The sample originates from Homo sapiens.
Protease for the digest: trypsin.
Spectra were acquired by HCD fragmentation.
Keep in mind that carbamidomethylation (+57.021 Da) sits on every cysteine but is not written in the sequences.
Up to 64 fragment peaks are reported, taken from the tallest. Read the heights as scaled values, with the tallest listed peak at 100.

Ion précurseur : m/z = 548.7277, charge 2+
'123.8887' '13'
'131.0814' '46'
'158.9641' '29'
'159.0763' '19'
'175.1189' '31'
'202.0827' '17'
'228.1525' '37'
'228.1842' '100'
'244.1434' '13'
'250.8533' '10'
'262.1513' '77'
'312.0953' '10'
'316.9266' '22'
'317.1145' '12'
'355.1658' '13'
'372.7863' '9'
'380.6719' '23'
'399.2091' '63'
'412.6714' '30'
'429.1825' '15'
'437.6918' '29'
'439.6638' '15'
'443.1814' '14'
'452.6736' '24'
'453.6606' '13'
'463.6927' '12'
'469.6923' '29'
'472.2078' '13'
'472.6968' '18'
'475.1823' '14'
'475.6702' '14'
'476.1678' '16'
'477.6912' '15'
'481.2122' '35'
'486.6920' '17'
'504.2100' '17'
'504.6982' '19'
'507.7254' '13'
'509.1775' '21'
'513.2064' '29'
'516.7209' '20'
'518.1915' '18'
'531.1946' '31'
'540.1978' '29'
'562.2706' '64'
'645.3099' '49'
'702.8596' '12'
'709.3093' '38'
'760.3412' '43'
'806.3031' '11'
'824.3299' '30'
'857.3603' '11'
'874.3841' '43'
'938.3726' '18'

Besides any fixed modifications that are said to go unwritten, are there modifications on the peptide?
Yes: oxidation on M5.

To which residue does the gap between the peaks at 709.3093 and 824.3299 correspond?
The gap is 115.0206, which matches aspartate (D), residue mass 115.0269.

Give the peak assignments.
131.0814 is a2 | 159.0763 is b2 | 175.1189 is y1 | 244.1434 is y2-18 | 262.1513 is y2 | 380.6719 is y6-64^2 | 399.2091 is y3 | 412.6714 is y6^2 | 437.6918 is y7-64^2 | 469.6923 is y7^2 | 481.2122 is y8-64^2 | 504.2100 is y8-18^2 | 504.6982 is y8-17^2 | 513.2064 is y8^2 | 562.2706 is y4 | 645.3099 is y5-64 | 709.3093 is y5 | 760.3412 is y6-64 | 824.3299 is y6 | 874.3841 is y7-64 | 938.3726 is y7

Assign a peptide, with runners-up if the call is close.
ASNDM[Oxidation]YHSR
Posterior probability: 0.99

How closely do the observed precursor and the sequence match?
The calculated value is m/z 548.7275, and the resulting error is +0.4 ppm.

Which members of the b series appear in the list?
b2.

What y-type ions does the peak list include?
y1, y2, y3, y4, y5, y6, y7 and y8.

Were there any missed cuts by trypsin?
It has none.